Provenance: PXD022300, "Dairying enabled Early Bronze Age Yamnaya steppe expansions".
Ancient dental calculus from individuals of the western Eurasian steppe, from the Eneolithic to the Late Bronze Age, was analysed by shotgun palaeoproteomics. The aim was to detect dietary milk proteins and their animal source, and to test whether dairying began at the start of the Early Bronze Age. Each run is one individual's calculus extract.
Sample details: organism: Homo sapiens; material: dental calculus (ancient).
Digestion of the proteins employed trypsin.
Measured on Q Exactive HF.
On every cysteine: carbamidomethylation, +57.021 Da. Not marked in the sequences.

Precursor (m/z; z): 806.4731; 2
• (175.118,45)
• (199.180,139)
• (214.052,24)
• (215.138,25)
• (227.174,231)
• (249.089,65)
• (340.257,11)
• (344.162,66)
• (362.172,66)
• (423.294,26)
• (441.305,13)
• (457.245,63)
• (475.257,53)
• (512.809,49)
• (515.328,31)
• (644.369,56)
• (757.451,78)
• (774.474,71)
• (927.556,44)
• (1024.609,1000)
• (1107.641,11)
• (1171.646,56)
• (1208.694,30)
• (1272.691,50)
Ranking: {"LLLTM(ox)PGLIELQVR": "highly likely, 90%"}
Precursor error: -7.0 ppm | Matched intensity: 96% | Bonds covered: 9 of 13 | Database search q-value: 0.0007 | Precursor neutral mass: 1610.932 Da | Order not fixed by the main ion series: G7-L8, L11-V13
Labelled peaks: y9+ 1024.61 | b2+ 227.17 | a2+ 199.18 | y6+ 757.45 | parent-CH4SO++ 774.47 | int LTM(ox) 362.17 | int LTM(ox)-H2O 344.16 | int TM(ox) 249.09 | y5+ 644.37 | y10+ 1171.65 | int LLTM(ox) 475.26 | y11+ 1272.69 | y9++ 512.81 | y1+ 175.12 | y8+ 927.56 | y4+ 515.33 | y11-CH4SO+ 1208.69 | b4-H2O+ 423.29 | int LT 215.14 | b4+ 441.31 | y10-CH4SO+ 1107.64 | b3+ 340.26